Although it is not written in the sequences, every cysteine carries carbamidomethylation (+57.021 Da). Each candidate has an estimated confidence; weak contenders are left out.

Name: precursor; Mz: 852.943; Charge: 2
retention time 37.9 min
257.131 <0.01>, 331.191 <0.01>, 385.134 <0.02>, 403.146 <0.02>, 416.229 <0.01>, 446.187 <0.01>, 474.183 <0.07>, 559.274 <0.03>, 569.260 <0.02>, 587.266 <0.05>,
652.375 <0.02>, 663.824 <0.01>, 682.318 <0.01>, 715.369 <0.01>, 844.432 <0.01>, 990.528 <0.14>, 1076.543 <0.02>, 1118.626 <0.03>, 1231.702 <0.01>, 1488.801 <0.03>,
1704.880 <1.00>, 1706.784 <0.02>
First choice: SEADALKPTFNSLSPK
Estimated confidence: very likely
Molecular formula: C75H121N19O26
Calculated monoisotopic mass: 1703.8730 Da
Bond coverage: 6 of 15
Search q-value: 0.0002
Measured neutral mass: 1703.871 Da
Termini: one end was not made by the enzyme
Stretches of unproven order: S1-E2, A3-D4, P8-L13, S14-K16
Marked peaks: y3 331.191 | b4-H2O 385.134 | b4 403.146 | a5 446.187 | b5 474.183 | a6 559.274 | b6-H2O 569.260 | b6 587.266 | b7 715.369 | precursor-NH3^2 844.432 | y9 990.528 | y10 1118.626 | y11 1231.702 | y14 1488.801 | precursor 1704.880

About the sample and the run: Origin (species): Caulobacter vibrioides NA1000. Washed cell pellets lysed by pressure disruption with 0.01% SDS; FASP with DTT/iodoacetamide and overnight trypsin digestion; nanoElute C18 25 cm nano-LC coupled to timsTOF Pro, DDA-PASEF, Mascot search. Peptides were produced with trypsin as the protease. The data come from timsTOF Pro.